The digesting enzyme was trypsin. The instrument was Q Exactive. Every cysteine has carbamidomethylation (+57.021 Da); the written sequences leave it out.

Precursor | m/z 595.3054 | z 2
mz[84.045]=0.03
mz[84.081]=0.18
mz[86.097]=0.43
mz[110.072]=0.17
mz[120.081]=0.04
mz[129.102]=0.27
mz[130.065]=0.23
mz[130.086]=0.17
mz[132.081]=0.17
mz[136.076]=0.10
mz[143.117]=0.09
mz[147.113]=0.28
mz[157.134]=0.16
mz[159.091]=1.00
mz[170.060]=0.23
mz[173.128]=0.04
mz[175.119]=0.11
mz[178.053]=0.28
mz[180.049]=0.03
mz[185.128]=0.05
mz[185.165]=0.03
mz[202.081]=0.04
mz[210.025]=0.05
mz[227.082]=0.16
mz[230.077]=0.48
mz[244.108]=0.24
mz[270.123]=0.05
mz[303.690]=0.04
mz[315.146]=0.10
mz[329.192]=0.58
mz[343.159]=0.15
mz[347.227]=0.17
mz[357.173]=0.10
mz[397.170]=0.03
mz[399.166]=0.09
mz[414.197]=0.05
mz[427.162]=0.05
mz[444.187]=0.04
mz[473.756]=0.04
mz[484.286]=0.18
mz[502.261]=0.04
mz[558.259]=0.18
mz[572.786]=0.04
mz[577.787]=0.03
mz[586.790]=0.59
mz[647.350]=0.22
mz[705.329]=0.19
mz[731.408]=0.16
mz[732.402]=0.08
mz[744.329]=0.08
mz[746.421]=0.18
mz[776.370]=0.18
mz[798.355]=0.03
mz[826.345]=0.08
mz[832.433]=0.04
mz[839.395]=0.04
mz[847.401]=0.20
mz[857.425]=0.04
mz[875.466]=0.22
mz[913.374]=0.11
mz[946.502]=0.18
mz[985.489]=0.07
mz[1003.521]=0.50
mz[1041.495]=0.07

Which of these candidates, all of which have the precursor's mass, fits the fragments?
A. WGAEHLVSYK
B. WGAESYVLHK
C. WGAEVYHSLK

Answer: C
Matching the b and y ions to the spectrum gives 10 for A, 10 for B and 13 for C.

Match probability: 99%
Peak annotations:
| m/z | ion |
|---|---|
| 159.09 | imm W |
| 586.79 | p-NH3²⁺ |
| 1003.52 | y9 |
| 86.10 | imm L/I |
| 147.11 | y1 |
| 129.10 | y1-H2O |
| 244.11 | b2 |
| 647.35 | y5 |
| 875.47 | y7 |
| 84.08 | imm K-NH3 |
| 746.42 | y6 |
| 946.50 | y8 |
| 484.29 | y4 |
| 130.09 | y1-NH3 |
| 347.23 | y3 |
| 110.07 | imm H |
| 136.08 | imm Y |
| 315.15 | b3 |
| 473.76 | y8²⁺ |
| 502.26 | y9²⁺ |
| 444.19 | b4 |
| 84.05 | imm E-H2O |